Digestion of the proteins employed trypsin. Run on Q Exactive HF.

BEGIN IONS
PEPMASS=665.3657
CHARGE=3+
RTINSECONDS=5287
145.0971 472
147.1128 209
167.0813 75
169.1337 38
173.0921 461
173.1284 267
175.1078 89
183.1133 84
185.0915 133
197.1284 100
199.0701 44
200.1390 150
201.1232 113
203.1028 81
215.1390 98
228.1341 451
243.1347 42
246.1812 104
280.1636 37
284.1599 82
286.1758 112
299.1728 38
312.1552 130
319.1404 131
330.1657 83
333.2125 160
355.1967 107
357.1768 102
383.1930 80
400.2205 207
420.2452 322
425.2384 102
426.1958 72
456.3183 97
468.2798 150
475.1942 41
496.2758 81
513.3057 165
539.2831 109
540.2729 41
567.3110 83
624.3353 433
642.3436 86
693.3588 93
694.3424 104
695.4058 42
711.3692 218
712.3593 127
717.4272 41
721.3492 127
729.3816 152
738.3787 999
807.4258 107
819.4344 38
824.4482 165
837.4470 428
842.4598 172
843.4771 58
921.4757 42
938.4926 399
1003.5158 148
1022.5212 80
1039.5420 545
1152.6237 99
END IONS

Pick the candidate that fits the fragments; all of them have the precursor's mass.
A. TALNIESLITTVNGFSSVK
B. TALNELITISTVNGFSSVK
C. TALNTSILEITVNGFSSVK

The answer is A.

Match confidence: confident, 99%
Matched peaks:
- 145.10: a2
- 147.11: y1
- 173.09: b2
- 173.13: int SL-CO
- 175.11: int TT-CO
- 183.11: int SL-H2O
- 185.09: int TT-H2O
- 197.13: int IT-H2O
- 200.14: int LN-CO
- 201.12: int SL
- 203.10: int TT
- 215.14: int IT
- 228.13: int LN
- 243.13: int IE
- 246.18: y2
- 284.16: y5^2
- 286.18: b3
- 299.17: int ALN
- 312.16: int IES-H2O
- 319.14: int NGF
- 330.17: int IES
- 333.21: y3
- 357.18: int NIE
- 383.19: b4-NH3
- 400.22: b4
- 420.25: y4
- 496.28: b5-NH3
- 513.31: b5
- 567.31: y5
- 624.34: y6
- 642.34: b6
- 711.37: b7-H2O
- 721.35: y7-NH3
- 729.38: b7
- 738.38: y7
- 819.43: y8-H2O
- 824.45: b8-H2O
- 837.45: y8
- 842.46: b8
- 921.48: y9-NH3
- 938.49: y9
- 1022.52: y10-NH3
- 1039.54: y10
- 1152.62: y11